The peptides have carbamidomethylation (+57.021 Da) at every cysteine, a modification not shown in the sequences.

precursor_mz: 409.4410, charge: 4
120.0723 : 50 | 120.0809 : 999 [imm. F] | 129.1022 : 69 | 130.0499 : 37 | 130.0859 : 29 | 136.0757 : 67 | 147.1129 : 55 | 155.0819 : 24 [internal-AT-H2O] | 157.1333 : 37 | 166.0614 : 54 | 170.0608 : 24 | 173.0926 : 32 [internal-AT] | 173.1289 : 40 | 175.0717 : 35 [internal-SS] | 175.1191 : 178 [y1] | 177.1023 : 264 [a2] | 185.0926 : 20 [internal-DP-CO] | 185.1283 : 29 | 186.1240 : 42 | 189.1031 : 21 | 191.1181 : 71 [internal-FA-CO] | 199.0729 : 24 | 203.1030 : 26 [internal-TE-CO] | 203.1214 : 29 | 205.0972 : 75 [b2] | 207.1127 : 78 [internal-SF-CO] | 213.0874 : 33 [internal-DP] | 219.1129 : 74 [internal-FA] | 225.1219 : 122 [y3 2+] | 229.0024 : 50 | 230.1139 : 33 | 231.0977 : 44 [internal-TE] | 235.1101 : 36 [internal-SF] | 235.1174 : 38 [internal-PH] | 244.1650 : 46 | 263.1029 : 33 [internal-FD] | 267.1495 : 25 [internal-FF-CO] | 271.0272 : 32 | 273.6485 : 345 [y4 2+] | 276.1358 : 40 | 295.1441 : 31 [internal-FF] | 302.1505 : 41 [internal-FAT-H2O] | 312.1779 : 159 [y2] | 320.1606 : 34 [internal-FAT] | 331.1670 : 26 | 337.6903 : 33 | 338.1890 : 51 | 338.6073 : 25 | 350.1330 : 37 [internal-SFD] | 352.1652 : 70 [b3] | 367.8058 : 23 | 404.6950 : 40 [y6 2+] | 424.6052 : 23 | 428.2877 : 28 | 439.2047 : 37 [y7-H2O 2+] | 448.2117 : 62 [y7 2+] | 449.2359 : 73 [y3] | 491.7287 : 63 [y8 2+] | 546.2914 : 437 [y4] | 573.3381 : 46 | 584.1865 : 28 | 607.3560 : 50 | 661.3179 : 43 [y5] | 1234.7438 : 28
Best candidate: GFFATESSFDPHHR
Confidence in the match: 0.99
Lower-ranked matches: none
PTMs: none; Chemical formula: C74H99N21O22; Theoretical neutral mass: 1633.7274 Da; Intensity explained: 76%; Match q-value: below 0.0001; Protein: SH3 and multiple ankyrin repeat domains protein 1 (Shank1, D3YZU1); Residues: 862-875; Observed mass: 1633.735 Da

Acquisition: organism=Mus musculus. Sample details: material: brain tryptic digest; dose: 100 ng peptide injected. The proteins were cleaved with trypsin. MS2 spectra: HCD, acquired on Q Exactive.